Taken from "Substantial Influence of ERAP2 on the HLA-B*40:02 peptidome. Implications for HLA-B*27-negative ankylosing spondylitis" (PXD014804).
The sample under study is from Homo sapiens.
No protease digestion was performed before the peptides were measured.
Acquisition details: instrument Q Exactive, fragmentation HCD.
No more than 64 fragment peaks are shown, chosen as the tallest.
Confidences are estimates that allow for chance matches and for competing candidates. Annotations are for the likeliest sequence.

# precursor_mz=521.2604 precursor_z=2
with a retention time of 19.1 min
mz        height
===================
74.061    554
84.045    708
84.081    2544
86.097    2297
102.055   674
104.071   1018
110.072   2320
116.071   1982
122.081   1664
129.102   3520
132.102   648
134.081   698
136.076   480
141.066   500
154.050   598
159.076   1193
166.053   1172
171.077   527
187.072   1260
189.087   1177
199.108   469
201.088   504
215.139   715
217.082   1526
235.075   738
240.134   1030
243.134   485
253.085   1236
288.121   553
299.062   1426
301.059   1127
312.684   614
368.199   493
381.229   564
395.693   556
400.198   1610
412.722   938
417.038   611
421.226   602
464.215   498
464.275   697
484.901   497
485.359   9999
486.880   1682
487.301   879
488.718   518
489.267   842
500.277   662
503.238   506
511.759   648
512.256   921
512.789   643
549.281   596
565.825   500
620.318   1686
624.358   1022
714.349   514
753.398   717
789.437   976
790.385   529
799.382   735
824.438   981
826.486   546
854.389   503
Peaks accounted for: imm E-H2O (84.045), imm L/I (86.097), imm E (102.055), imm H (110.072), y1 (166.053), y2-CH4SO (189.087), a2 (215.139), y2-H2O (235.075), b2 (243.134), y2 (253.085), y7-CH4SO++ (368.199), y7++ (400.198), precursor-H2O++ (512.256), b7 (789.437), y7 (799.382)
Top hit: LEHRGPVSM(+15.99) [probable, 90%]
Modified residues: oxidation on M9
Theoretical neutral mass: 1040.5073 Da
Precursor error: -1.0 ppm
Matched intensity: 23%
Cleavages seen: 3 of 8